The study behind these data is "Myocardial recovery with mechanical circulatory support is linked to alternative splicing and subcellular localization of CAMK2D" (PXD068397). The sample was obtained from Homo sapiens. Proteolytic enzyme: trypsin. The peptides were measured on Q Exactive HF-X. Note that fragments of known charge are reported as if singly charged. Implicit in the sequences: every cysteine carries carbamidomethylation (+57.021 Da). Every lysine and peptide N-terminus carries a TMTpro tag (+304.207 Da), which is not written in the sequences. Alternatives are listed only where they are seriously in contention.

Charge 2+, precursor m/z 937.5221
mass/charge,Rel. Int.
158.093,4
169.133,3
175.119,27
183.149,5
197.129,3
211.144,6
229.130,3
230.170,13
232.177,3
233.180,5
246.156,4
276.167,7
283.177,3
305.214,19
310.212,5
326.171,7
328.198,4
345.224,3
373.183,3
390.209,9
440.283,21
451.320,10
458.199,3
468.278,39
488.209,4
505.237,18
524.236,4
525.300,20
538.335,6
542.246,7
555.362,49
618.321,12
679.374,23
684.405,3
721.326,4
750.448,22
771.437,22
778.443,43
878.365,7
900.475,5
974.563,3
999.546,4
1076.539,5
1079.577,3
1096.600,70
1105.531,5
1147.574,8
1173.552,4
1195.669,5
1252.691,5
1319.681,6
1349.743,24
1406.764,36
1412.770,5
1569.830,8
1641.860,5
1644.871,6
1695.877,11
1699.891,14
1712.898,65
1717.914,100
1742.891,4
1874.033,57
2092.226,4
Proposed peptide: YGPGVPVESEPIVAR (99%)
Calculated mass: 1873.0270 Da; Precursor error: +1.4 ppm; Intensity explained: 62%; Bond coverage: 13 of 14; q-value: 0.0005; Species: Homo sapiens; Measured neutral mass: 1873.030 Da; Order taken from the database: P11-I12
Annotated peaks:
158.093	y1-NH3
169.133	internal VP-CO
175.119	y1
183.149	internal PI-CO
197.129	internal VP
211.144	internal PI
229.130	y2-NH3
246.156	y2
305.214	whole tag
310.212	internal PIV
326.171	internal PVE
328.198	y3-NH3
345.224	y3
440.283	a1
468.278	b1
525.300	b2
538.335	y5-NH3
542.246	internal PVESE
555.362	y5
679.374	b4
684.405	y6
750.448	a5
771.437	y7
778.443	b5
900.475	y8
974.563	b7
999.546	y9
1079.577	y10-NH3
1096.600	y10
1195.669	y11
1252.691	y12
1319.681	b10
1349.743	y13
1406.764	y14
1874.033	prec